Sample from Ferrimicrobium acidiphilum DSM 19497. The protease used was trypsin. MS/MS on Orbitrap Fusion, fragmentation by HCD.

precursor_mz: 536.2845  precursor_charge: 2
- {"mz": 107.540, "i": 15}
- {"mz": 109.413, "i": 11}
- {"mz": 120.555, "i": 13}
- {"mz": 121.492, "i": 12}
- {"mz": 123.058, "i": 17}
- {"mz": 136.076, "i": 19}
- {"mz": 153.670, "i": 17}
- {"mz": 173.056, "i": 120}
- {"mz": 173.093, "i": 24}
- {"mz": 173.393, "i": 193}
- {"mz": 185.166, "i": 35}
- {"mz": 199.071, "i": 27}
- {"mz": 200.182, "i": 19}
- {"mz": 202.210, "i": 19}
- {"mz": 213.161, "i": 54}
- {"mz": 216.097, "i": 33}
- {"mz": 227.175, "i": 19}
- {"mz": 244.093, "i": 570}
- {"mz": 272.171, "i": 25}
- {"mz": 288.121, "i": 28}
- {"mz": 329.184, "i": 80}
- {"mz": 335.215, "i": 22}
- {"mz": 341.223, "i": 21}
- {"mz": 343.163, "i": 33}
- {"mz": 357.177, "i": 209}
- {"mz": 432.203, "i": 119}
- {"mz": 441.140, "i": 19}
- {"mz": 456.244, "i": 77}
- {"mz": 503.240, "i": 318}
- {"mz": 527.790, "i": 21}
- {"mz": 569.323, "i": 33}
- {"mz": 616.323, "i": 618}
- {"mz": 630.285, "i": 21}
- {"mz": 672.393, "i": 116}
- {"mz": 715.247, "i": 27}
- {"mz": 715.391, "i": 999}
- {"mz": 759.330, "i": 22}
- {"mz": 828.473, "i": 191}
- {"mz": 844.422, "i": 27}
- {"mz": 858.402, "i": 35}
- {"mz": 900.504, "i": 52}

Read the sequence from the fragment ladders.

The precursor at m/z 536.2845 with charge 2+ has a neutral mass of 1070.554 Da.

y ions in order from the C-terminus, measured from water plus a proton (19.018):
y2 272.171: +253.153 = possibly P + R
y3 432.203: +160.032 = C(+57.02)
y4 503.240: +71.037 = A
y5 616.323: +113.083 = L/I
y6 715.391: +99.068 = V
y7 828.473: +113.082 = L/I
How far from the last y ion to MH+? 243.09 = possibly D + Q, or E + N, or G + W

The b ions, taken from the N-terminus, build up from a proton (1.007):
b2 173.056: +172.049 = possibly D + G
b3 244.093: +71.037 = A
b4 357.177: +113.084 = L/I
b5 456.244: +99.067 = V
b6 569.323: +113.079 = L/I

Reading, N- to C-terminus: [gap 172.049]ALVLAC[Carbamidomethyl][gap 253.153] (unresolved stretches are given as masses). I and L are not distinguished.

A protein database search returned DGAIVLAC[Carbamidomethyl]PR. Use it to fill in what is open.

172.049 Da is DG, whose residues add up to 172.048.
253.153 Da is PR, whose residues add up to 253.154.
Calculated mass 1070.554 Da; observed 1070.554 Da.

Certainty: confident
Interpreted peaks: b2+ at 173.06, internal IV-CO at 185.17, internal IV at 213.16, a3+ at 216.10, b3+ at 244.09, y2+ at 272.17, a4+ at 329.18, b4+ at 357.18, y3+ at 432.20, b5+ at 456.24, y4+ at 503.24, b6+ at 569.32, y5+ at 616.32, y6+ at 715.39, y7+ at 828.47